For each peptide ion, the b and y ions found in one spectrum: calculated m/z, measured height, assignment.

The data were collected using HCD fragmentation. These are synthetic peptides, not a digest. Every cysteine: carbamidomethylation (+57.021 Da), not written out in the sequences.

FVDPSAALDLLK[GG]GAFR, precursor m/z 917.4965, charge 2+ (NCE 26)
175.119,3.00 = y1
247.144,4.00 = b2
322.187,4.00 = y2
362.171,13.00 = b3
450.246,18.01 = y4
617.293,7.00 = b6
688.330,9.00 = b7
692.384,15.00 = y5
736.915,100.00 = y13^2
794.428,37.01 = y14^2
801.414,9.00 = b8
805.468,9.00 = y6
916.441,5.00 = b9
918.552,10.00 = y7
1029.525,6.00 = b10
1033.579,21.00 = y8
1146.663,20.00 = y9
1217.700,22.00 = y10
1288.737,10.00 = y11
1375.769,7.00 = y12
1384.747,6.00 = b12
1472.822,13.00 = y13
1587.849,5.00 = y14

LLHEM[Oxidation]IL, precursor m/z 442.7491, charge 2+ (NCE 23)
132.102,42.99 = y1
227.175,3.00 = b2
245.186,8.00 = y2
320.660,25.00 = b5^2
364.234,4.00 = b3
377.202,18.01 = b6^2
493.277,4.00 = b4
640.312,83.98 = b5
658.323,4.00 = y5
753.396,100.00 = b6
771.407,6.00 = y6

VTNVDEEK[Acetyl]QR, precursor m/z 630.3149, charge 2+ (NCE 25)
175.119,4.00 = y1
201.123,14.00 = b2
303.178,6.00 = y2
315.166,20.00 = b3
414.235,15.00 = b4
473.283,8.00 = y3
529.262,5.00 = b5
530.257,18.99 = y8^2
580.781,18.01 = y9^2
602.326,100.00 = y4
658.304,2.00 = b6
731.368,14.00 = y5
787.347,2.00 = b7
846.395,77.00 = y6
945.464,22.00 = y7
957.452,1.00 = b8
1059.506,30.00 = y8
1085.511,1.00 = b9
1160.554,3.00 = y9

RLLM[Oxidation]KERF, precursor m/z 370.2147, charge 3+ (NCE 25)
166.086,3.85 = y1
270.192,38.45 = b2
290.166,11.54 = y4^2
322.187,19.23 = y2
363.684,15.38 = y5^2
383.277,100.00 = b3
451.230,96.14 = y3
530.312,23.07 = b4
579.325,73.10 = y4
726.360,7.69 = y5

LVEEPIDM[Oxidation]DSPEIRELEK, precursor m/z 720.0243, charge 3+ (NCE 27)
147.113,3.00 = y1
213.160,41.99 = b2
276.155,3.00 = y2
342.202,13.00 = b3
389.239,2.00 = y3
394.237,1.00 = y6^2
471.245,7.00 = b4
507.285,2.00 = y8^2
550.801,6.00 = y9^2
608.314,1.00 = y10^2
674.383,3.00 = y5
681.832,7.00 = y11^2
739.346,12.00 = y12^2
787.467,2.00 = y6
795.888,4.00 = y13^2
844.414,100.00 = y14^2
908.935,18.99 = y15^2
941.959,11.00 = b16^2
973.457,62.99 = y16^2
1013.563,6.00 = y8
1022.991,8.00 = y17^2
1100.595,7.00 = y9
1215.622,2.00 = y10
1362.657,2.00 = y11
1477.684,2.00 = y12

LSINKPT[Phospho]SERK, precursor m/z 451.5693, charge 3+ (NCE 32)
147.113,52.00 = y1
201.123,91.99 = b2
303.214,15.00 = y2
399.181,10.00 = y6^2
463.229,45.00 = y7^2
519.289,47.00 = y4
520.250,60.99 = y8^2
576.792,47.00 = y9^2
620.308,100.00 = y10^2
797.355,77.00 = y6
925.450,14.00 = y7

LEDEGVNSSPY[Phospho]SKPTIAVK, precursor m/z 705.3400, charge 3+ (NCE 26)
147.113,3.00 = y1
243.134,36.01 = b2
246.181,3.00 = y2
317.218,3.00 = y3
358.161,12.00 = b3
487.203,6.00 = b4
544.225,2.00 = b5
592.310,34.01 = y10^2
628.403,8.00 = y6
635.826,15.00 = y11^2
643.293,5.00 = b6
679.342,14.00 = y12^2
736.363,46.00 = y13^2
756.498,1.00 = y7
757.336,1.00 = b7
785.897,11.00 = y14^2
814.408,54.98 = y15^2
843.530,2.00 = y8
844.368,1.00 = b8
878.930,15.00 = y16^2
931.400,1.00 = b9
936.443,100.00 = y17^2
1000.964,18.01 = y18^2
1183.612,13.00 = y10
1270.644,3.00 = y11
1357.676,2.00 = y12